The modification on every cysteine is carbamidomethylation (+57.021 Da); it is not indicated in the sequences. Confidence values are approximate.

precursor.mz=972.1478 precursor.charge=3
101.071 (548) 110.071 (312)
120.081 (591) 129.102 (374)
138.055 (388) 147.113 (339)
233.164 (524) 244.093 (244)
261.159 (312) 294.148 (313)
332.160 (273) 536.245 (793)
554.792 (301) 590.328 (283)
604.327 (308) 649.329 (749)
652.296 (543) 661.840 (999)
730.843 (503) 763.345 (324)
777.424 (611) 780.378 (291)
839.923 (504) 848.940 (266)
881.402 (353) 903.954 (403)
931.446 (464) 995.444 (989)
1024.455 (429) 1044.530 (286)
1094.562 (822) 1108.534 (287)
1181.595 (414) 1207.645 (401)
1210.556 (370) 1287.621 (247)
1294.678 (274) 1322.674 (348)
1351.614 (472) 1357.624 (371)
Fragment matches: y1 +K (147.113) | y2 +M[Oxidation] (294.148) | y5 +TQE (652.296) | y7 +TQ (881.402) | y8 +N (995.444) | y9 +I (1108.534) | y11 +DQ (1351.614) | b4 (536.245) | b5 +L (649.329) | b6 +K (777.424) | b9^2+ +PYA (554.792) | b10 +V (1207.645) | b10^2+ (604.327) | b11 +D (1322.674) | b11^2+ (661.840) | b14^2+ +LQD (839.923) | b15^2+ +Q (903.954) | y1-H2O (129.102) | y8-CH4SO (931.446) | y9-CH4SO (1044.530) | y11-CH4SO (1287.621) | a11 (1294.678) | int(QD) (244.093) | int(PYA) (332.160) | imm(Q) (101.071) | imm(H) (110.071)
Candidates: {"[Formyl]-LQEHLKPYAVDLQDQINTQTQEM[Oxidation]K": 0.80}
Neutral mass: 2913.422 Da

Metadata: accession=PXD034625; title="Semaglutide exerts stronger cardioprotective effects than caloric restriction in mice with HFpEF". Derived from Mus musculus. Sample details: material: blood plasma. The proteins were cleaved with trypsin. Peptides were fragmented with HCD.